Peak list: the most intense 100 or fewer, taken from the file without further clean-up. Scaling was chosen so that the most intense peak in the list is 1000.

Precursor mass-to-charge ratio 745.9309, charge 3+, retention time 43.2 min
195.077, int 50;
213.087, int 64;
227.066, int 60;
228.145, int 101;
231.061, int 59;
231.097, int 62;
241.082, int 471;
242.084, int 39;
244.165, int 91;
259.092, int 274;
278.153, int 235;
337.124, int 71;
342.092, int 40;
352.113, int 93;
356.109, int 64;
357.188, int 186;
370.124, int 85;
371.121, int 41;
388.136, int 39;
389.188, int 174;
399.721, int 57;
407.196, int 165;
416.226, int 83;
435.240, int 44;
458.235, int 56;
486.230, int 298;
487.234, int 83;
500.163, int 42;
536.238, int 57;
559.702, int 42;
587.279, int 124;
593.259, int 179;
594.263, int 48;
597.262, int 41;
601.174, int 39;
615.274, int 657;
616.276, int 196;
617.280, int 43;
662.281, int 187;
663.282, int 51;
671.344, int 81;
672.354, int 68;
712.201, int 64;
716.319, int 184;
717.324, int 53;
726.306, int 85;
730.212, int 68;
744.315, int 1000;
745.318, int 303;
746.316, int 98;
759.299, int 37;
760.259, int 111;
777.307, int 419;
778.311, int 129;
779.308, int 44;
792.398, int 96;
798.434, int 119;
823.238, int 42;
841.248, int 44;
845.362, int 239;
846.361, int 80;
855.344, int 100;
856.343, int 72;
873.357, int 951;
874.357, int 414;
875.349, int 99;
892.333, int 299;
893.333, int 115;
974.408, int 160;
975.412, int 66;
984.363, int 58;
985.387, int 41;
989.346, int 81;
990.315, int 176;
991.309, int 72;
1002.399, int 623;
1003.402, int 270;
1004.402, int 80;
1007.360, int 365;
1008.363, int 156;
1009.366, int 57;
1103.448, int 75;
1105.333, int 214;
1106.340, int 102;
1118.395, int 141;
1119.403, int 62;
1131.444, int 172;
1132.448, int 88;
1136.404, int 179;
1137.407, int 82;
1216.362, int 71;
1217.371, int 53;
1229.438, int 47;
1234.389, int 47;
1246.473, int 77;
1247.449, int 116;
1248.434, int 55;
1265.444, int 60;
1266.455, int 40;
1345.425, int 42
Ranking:
1. RAEEEEEEEDDDS[Phospho]GEEMK (0.99)
Mods: phosphorylation on S13
Chemical formula: C82H127N22O47PS
Precursor mass error: +1.2 ppm
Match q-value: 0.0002
Residues the ladder does not order: R1-A2, M17-K18
Peak labels:
- 228.145: b(2)+
- 231.061: internal DD
- 231.097: internal EE-CO
- 241.082: internal EE-H2O
- 242.084: internal EE-H2O isotope
- 259.092: internal EE
- 278.153: y(2)+
- 357.188: b(3)+
- 370.124: internal EEE-H2O
- 388.136: internal EEE
- 389.188: y(3)-H2O+
- 407.196: y(3)+
- 458.235: a(4)+
- 486.230: b(4)+
- 487.234: b(4)+ isotope
- 536.238: y(4)+
- 587.279: a(5)+
- 593.259: y(5)+
- 594.263: y(5)+ isotope
- 597.262: b(5)-H2O+
- 615.274: b(5)+
- 616.276: b(5)+ isotope
- 617.280: b(5)+ 2nd isotope
- 662.281: y(6)-H3PO4+
- 663.282: y(6)-H3PO4+ isotope
- 716.319: a(6)+
- 717.324: a(6)+ isotope
- 726.306: b(6)-H2O+
- 744.315: b(6)+
- 745.318: b(6)+ isotope
- 746.316: b(6)+ 2nd isotope
- 760.259: y(6)+
- 777.307: y(7)-H3PO4+
- 778.311: y(7)-H3PO4+ isotope
- 779.308: y(7)-H3PO4+ 2nd isotope
- 845.362: a(7)+
- 846.361: a(7)+ isotope
- 855.344: b(7)-H2O+
- 856.343: b(7)-H2O+ isotope
- 873.357: b(7)+
- 874.357: b(7)+ isotope
- 892.333: y(8)-H3PO4+
- 893.333: y(8)-H3PO4+ isotope
- 974.408: a(8)+
- 975.412: a(8)+ isotope
- 990.315: y(8)+
- 1002.399: b(8)+
- 1003.402: b(8)+ isotope
- 1004.402: b(8)+ 2nd isotope
- 1007.360: y(9)-H3PO4+
- 1008.363: y(9)-H3PO4+ isotope
- 1009.366: y(9)-H3PO4+ 2nd isotope
- 1103.448: a(9)+
- 1105.333: y(9)+
- 1106.340: y(9)+ isotope
- 1118.395: prec++
- 1131.444: b(9)+
- 1132.448: b(9)+ isotope
- 1136.404: y(10)-H3PO4+
- 1137.407: y(10)-H3PO4+ isotope
- 1216.362: y(10)-H2O+
- 1217.371: y(10)-H2O+ isotope
- 1229.438: b(10)-NH3+
- 1234.389: y(10)+
- 1246.473: b(10)+
- 1265.444: y(11)-H3PO4+
- 1266.455: y(11)-H3PO4+ isotope
- 1345.425: y(11)-H2O+

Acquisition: Species in the dataset: Macaca mulatta and Rattus norvegicus. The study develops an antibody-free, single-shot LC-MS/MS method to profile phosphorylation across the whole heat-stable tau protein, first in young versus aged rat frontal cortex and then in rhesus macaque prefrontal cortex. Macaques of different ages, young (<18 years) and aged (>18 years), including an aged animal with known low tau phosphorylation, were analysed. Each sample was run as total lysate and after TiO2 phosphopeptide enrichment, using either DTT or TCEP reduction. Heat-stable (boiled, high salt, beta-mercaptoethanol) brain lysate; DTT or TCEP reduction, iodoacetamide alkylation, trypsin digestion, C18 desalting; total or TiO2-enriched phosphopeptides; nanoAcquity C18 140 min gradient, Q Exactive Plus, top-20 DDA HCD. Sample conditions: material: dorsolateral prefrontal cortex; time: 25.3 years of age; age group: aged; extract: heat-stable fraction, TiO2 phosphopeptide enrichment. The enzyme used for digestion was trypsin.